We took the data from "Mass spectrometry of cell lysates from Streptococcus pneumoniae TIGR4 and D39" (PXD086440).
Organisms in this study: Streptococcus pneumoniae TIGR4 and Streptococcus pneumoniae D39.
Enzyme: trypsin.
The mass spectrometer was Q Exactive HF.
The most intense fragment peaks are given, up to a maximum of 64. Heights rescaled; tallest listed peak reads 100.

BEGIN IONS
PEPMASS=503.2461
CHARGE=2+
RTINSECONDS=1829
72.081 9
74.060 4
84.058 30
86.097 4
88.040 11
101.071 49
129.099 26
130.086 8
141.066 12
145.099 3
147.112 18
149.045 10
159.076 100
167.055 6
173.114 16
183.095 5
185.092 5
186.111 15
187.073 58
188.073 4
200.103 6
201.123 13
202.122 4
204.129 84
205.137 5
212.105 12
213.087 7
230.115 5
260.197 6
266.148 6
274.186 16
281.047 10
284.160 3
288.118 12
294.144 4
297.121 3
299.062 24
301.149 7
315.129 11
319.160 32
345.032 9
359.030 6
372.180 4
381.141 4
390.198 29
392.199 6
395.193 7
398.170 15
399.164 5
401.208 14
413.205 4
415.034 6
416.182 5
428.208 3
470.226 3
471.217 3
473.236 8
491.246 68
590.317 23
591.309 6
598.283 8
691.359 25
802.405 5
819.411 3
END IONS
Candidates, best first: {"DAQTVTADGK": "99%"}
Chemical formula: C40H68N12O18 | Calculated monoisotopic mass: 1004.4775 Da | Error: +0.2 ppm | Protein: Phosphoenolpyruvate-protein phosphotransferase (ptsI, A0A0H2ZMY1) | Measured neutral mass: 1004.478 Da | Order taken from the database: D1-A2, D8-G9
Labelled peaks:
159.076 a2
491.246 y5
187.073 b2
101.071 Imm-Q
319.160 y3
390.198 y4
691.359 y7
590.317 y6
147.112 y1
398.170 b4-H2O
401.208 y8-H2O^2+
201.123 internal-TV
212.105 internal-QT-H2O
288.118 internal-TAD
88.040 a1
315.129 b3
72.081 Imm-V
473.236 y5-H2O
598.283 b6-H2O
130.086 y1-NH3
301.149 y3-H2O
200.103 internal-AQ
416.182 b4
802.405 y8-NH3
230.115 internal-QT
74.060 Imm-T
819.411 y8
297.121 b3-H2O